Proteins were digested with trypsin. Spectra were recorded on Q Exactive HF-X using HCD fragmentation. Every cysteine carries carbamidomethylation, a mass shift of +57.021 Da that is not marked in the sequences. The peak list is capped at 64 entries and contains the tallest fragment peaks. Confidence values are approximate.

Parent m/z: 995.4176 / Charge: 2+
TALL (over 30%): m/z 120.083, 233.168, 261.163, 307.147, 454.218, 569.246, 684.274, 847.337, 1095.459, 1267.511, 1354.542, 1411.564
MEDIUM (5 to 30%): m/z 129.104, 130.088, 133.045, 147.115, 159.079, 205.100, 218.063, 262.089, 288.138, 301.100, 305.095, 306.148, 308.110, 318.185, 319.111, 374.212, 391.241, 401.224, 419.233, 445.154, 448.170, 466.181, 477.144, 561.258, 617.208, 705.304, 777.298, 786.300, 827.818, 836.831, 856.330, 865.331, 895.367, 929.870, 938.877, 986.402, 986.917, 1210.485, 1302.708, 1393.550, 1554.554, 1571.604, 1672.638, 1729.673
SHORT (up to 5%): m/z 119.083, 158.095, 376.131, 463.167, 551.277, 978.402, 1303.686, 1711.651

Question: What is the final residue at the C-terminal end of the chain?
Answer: Lysine (K).

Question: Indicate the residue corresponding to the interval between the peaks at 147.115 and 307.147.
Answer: Between the peaks lies a gap of 160.032, matching cysteine (C) with carbamidomethylation, for which the residue mass is 160.031.

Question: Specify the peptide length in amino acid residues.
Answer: It has 17 residues.

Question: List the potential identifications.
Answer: {"IFGTCGSGDTFYDDFCK": "99%"}

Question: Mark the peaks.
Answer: 233.168 a(2)+, 1411.564 y(12)+, 847.337 y(6)+, 261.163 b(2)+, 120.083 imm(F), 684.274 y(5)+, 307.147 y(2)+, 1267.511 y(10)+, 569.246 y(4)+, 1095.459 y(8)+, 454.218 y(3)+, 1354.542 y(11)+, 318.185 b(3)+, 1571.604 y(13)+, 1729.673 y(15)+, 133.045 imm(C(cam)), 786.300 y(13)++, 301.100 internal-GTC-H2O, 147.115 y(1)+, 1210.485 y(9)+, 856.330 y(15)-H2O++, 401.224 b(4)-H2O+, 938.877 y(16)++, 419.233 b(4)+, 306.148 internal-FGT, 129.104 y(1)-H2O+, 865.331 y(15)++, 929.870 y(16)-H2O++, 319.111 internal-GTC, 288.138 internal-FGT-H2O, 159.079 internal-GT, 262.089 internal-TC, 777.298 y(13)-H2O++, 130.088 y(1)-NH3+, 305.095 internal-CGS, 466.181 internal-FGTC, 218.063 internal-CG, 205.100 internal-FG, 986.402 prec-H2O++, 561.258 b(5)-H2O+, 1393.550 y(12)-H2O+, 391.241 a(4)+, 836.831 y(14)++, 308.110 internal-FC, 827.818 y(14)-H2O++, 895.367 b(9)+, 705.304 b(7)-H2O+, 1672.638 y(14)+, 978.402 b(10)-H2O+, 1711.651 y(15)-H2O+, 376.131 internal-GTCG

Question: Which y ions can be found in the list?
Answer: y1, y2, y3, y4, y5, y6, y8, y9, y10, y11, y12, y13, y14, y15 and y16.